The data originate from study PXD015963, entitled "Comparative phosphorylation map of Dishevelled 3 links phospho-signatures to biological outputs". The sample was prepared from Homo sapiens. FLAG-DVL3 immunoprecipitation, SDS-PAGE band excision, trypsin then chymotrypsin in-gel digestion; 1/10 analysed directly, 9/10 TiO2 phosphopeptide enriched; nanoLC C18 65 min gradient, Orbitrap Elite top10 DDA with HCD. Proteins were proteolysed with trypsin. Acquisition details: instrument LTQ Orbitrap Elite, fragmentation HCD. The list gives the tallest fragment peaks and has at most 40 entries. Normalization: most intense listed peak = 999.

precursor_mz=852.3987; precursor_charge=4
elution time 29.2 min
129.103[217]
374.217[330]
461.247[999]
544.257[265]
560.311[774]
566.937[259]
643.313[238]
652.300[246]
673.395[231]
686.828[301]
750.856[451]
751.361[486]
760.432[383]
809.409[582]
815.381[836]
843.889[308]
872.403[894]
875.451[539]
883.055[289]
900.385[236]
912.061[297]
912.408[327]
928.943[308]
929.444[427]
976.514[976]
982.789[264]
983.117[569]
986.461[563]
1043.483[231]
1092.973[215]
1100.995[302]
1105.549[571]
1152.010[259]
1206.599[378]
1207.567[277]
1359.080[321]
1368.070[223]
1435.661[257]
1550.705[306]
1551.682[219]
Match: SRPPSFHPHAGGGSQENLDNDTETDSLVSAQR - 99%
Modified residues: none; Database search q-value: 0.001; Source protein: Segment polarity protein dishevelled homolog DVL-3 (DVL3, Q92997); Protein's organism: Homo sapiens; Neutral mass: 3405.566 Da; Order not shown by the fragments: S1-F6, P8-G13, A30-R32
Peak identities:
  374.22 y3
  461.25 y4
  560.31 y5
  673.40 y6
  760.43 y7
  875.45 y8
  976.51 y9
  1105.55 y10
  1206.60 y11
  1435.66 y13
  1550.71 y14
  912.41 y26 3+
  809.41 b7
  643.31 b13 2+
  686.83 b14 2+
  750.86 b15 2+
  815.38 b16 2+
  872.40 b17 2+
  928.94 b18 2+
  986.46 b19 2+
  1043.48 b20 2+
  1101.00 b21 2+
  883.06 b25 3+
  912.06 b26 3+
  982.79 b28 3+
  652.30 y12-H2O 2+
  1359.08 b26-NH3 2+
  751.36 b15 2+ iso1
  929.44 b18 2+ iso1
  983.12 b28 3+ iso1